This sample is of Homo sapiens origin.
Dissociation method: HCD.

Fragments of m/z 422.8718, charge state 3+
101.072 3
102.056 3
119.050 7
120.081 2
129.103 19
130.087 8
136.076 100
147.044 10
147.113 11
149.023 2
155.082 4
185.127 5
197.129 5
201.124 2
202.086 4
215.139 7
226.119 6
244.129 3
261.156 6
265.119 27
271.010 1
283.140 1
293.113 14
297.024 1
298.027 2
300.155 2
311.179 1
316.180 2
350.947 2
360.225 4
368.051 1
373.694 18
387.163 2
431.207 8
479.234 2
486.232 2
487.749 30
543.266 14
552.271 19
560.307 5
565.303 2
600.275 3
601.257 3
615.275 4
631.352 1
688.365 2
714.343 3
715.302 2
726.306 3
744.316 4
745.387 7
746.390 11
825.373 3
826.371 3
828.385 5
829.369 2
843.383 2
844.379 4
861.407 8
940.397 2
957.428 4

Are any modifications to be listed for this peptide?
No reportable modification.

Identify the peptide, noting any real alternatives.
YEIDDRDVNK [99%]

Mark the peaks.
102.056 (imm. E), 129.103 (y1-H2O), 130.087 (y1-NH3), 136.076 (imm. Y), 147.113 (y1), 244.129 (y2-NH3), 261.156 (y2), 265.119 (a2), 293.113 (b2), 316.180 (y5++), 360.225 (y3), 373.694 (y6++), 387.163 (internal DDR), 431.207 (y7++), 479.234 (y8-NH3++), 486.232 (internal DRDV), 487.749 (y8++), 543.266 (y9-H2O++), 552.271 (y9++), 631.352 (y5), 844.379 (y7-NH3), 861.407 (y7)

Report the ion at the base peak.
That's imm. Y at m/z 136.076, in other words the immonium ion of tyrosine.

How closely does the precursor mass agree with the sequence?
The m/z should be 422.8702 in theory, so the error is +3.8 ppm.

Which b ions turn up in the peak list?
b2.